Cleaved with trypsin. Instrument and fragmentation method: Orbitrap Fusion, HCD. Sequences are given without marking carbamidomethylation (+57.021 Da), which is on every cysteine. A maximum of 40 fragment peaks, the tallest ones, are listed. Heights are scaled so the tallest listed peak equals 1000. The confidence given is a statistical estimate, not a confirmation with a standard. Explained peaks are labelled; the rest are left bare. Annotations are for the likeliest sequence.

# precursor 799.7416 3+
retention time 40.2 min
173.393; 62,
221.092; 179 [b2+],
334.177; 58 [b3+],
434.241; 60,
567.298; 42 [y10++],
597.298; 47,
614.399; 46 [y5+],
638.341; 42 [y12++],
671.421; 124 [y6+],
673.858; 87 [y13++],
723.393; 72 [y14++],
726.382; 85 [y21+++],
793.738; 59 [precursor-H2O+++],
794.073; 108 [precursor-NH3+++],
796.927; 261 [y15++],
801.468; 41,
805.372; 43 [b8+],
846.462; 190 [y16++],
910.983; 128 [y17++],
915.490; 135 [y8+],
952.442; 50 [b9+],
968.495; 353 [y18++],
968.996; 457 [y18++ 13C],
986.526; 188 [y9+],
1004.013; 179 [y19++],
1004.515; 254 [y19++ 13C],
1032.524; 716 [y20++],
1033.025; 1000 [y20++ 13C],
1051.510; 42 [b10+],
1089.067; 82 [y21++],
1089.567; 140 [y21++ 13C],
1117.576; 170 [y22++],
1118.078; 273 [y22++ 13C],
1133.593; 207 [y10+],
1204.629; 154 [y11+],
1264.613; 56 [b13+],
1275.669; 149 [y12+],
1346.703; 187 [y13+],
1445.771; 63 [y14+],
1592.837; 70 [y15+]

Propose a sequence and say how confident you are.
YGLGADEVFVAAAFADEGPTIKR
Est. probability: 99%